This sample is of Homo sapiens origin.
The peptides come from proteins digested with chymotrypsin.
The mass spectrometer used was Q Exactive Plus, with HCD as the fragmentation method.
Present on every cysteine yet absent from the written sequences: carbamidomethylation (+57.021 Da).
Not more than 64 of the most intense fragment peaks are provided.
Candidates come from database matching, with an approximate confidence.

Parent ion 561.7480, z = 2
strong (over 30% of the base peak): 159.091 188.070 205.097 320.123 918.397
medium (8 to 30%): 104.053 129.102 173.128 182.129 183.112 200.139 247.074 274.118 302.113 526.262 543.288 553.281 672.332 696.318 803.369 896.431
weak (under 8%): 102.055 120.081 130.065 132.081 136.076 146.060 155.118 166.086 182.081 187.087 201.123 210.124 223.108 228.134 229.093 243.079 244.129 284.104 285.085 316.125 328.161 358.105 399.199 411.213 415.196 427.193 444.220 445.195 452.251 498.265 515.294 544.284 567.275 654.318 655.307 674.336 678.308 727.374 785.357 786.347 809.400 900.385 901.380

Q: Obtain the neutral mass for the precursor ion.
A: (m/z − 1.00728) × 2 = 1121.481 Da.

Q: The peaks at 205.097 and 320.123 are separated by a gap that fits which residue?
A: Spacing 115.026 -> aspartate (D), residue mass 115.027.

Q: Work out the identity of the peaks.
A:
  205.097 y1 +W
  320.123 y2 +D
  444.220 b4
  543.288 b5 +V
  672.332 b6 +E
  803.369 b7 +M
  918.397 b8 +D
  187.087 y1-H2O
  302.113 y2-H2O
  427.193 b4-NH3
  526.262 b5-NH3
  654.318 b6-H2O
  655.307 b6-NH3
  785.357 b7-H2O
  786.347 b7-NH3
  900.385 b8-H2O
  515.294 a5
  229.093 internal NN
  247.074 internal MD
  316.125 internal SNN
  328.161 internal NNV
  415.196 internal SNNV
  102.055 imm. E
  104.053 imm. M
  159.091 imm. W

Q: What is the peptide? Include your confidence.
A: KSNNVEMDW
Confidence: 99%